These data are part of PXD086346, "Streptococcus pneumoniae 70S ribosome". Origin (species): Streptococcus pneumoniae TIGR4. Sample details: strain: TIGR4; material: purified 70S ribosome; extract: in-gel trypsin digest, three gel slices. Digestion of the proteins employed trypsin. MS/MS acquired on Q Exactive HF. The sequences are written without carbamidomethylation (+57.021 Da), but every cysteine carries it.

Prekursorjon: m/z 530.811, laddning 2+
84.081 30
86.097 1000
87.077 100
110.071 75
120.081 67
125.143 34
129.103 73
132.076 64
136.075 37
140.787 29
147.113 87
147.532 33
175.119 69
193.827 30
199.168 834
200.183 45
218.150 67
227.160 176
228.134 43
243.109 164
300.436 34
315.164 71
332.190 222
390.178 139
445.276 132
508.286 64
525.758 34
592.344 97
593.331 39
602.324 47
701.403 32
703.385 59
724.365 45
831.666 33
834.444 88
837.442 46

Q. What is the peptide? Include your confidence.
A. LLNQFINAK
Estimated probability: 0.99
Also possible: none

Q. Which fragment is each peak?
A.
147.11  y1 +K
218.15  y2 +A
332.19  y3 +N
445.28  y4 +I
592.34  y5 +F
834.44  y7 +NQ
129.10  y1-H2O
315.16  y3-NH3
228.13  int. LN
243.11  int. NQ
390.18  int. NQF
84.08  immonium K-NH3
86.10  immonium L/I
120.08  immonium F